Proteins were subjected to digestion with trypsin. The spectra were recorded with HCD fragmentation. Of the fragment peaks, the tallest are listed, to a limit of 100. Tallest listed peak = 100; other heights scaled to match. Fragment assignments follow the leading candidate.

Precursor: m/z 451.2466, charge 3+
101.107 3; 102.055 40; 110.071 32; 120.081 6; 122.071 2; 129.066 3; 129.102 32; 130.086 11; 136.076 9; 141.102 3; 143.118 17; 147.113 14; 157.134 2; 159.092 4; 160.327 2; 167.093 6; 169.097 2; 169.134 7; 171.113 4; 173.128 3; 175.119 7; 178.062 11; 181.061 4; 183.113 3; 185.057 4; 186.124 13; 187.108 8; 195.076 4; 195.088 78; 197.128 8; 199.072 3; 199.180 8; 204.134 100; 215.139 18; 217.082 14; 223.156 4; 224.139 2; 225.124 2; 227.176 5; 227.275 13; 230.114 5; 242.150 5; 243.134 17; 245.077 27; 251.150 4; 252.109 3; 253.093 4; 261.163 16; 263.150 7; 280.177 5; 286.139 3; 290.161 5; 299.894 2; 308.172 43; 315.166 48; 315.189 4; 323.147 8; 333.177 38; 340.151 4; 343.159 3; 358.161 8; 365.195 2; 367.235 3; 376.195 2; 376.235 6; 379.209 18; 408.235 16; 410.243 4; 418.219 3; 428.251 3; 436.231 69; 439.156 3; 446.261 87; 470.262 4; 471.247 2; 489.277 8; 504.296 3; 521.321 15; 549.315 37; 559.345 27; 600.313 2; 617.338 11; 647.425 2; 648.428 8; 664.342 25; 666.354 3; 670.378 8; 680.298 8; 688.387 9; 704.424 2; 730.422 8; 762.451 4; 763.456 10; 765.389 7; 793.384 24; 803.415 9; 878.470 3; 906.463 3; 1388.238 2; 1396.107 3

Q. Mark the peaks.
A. 101.107 is Imm-K, 102.055 is Imm-E, 110.071 is Imm-H, 129.066 is internal AG, 129.102 is y(1)-H2O, 130.086 is y(1)-NH3, 143.118 is internal GI-CO, 147.113 is y(1), 167.093 is y(3)++, 171.113 is internal GI, 186.124 is y(2)-H2O, 187.108 is y(2)-NH3, 195.088 is b(2), 199.180 is internal IL-CO, 204.134 is y(2), 215.139 is internal EI-CO, 217.082 is internal DE-CO, 223.156 is internal HI-CO, 225.124 is internal EI-H2O, 227.176 is internal IL, 242.150 is internal IAG, 243.134 is internal EI, 245.077 is internal DE, 251.150 is internal HI, 280.177 is y(5)++, 286.139 is internal GID, 290.161 is b(3)-H2O, 308.172 is b(3), 315.166 is y(3)-H2O, 333.177 is y(3), 340.151 is internal IDE-H2O, 358.161 is internal IDE, 379.209 is b(4), 408.235 is a(5), 418.219 is b(5)-H2O, 428.251 is y(4)-H2O, 436.231 is b(5), 446.261 is y(4), 471.247 is internal IDEI, 521.321 is a(6), 549.315 is b(6), 559.345 is y(5), 664.342 is b(7), 670.378 is y(6)-H2O, 688.387 is y(6), 765.389 is a(8), 793.384 is b(8), 803.415 is y(7), 878.470 is a(9), 906.463 is b(9)

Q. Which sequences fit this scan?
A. GHIAGIDEILEGK
Est. probability: 99%
Next best: none in contention

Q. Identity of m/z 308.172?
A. The peak at m/z 308.172 belongs to b(3), i.e. the first 3 residues (GHI), charge 1+.

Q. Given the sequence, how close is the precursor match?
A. The computed m/z is 451.2454; the error is therefore +2.7 ppm.